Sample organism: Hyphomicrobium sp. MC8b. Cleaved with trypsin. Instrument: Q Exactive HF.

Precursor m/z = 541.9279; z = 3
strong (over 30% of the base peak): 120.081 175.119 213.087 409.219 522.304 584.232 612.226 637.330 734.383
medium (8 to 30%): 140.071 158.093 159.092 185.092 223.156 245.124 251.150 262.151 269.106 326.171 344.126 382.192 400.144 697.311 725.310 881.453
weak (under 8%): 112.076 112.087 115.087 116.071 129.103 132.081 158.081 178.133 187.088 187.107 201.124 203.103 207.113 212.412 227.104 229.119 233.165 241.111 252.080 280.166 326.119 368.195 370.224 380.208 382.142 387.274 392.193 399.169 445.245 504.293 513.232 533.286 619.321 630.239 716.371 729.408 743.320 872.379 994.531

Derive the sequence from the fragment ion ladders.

A precursor at m/z 541.9279 with charge 3+ means a neutral mass of 1622.762 Da.

Start at 19.018 (water plus a proton) and follow the y series from the C-terminus:
y1 175.119: +156.101 = R
y2 262.151: +87.032 = S
y3 409.219: +147.068 = F
y4 522.304: +113.085 = L/I
y5 637.330: +115.026 = D
y6 734.383: +97.053 = P
y7 881.453: +147.070 = F
y8 994.531: +113.078 = L/I
What is left from the last y ion to MH+: 629.24 = a gap that this step does not resolve

b series | from N-terminus | start H+ (1.007):
b 630.239: +629.232 = a gap that this step does not resolve
b 743.320: +113.081 = L/I

These singly charged ions give only part of the sequence: <629.232>LFPDLFSR. Each L may be isoleucine.

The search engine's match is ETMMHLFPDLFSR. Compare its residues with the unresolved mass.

ETMMH accounts for the 629.232 gap (calc. 629.230).
Whole peptide: calculated 1622.759 Da, measured 1622.762.

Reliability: 99%
Fragment annotation: 112.087 is imm R-NH3, 120.081 is imm F, 158.093 is y1-NH3+, 175.119 is y1+, 201.124 is internal DL-CO, 203.103 is a2+, 213.087 is b2-H2O+, 223.156 is internal HL-CO, 229.119 is internal DL, 241.111 is internal MH-CO, 245.124 is y2-NH3+, 251.150 is internal HL, 262.151 is y2+, 269.106 is internal MH, 326.171 is internal PDL, 344.126 is b3-H2O+, 382.192 is internal MHL, 392.193 is y3-NH3+, 400.144 is internal MMH, 409.219 is y3+, 504.293 is y4-H2O+, 513.232 is internal MMHL, 522.304 is y4+, 612.226 is b5-H2O+, 619.321 is y5-H2O+, 630.239 is b5+, 637.330 is y5+, 716.371 is y6-H2O+, 725.310 is b6-H2O+, 734.383 is y6+, 743.320 is b6+, 872.379 is b7-H2O+, 881.453 is y7+, 994.531 is y8+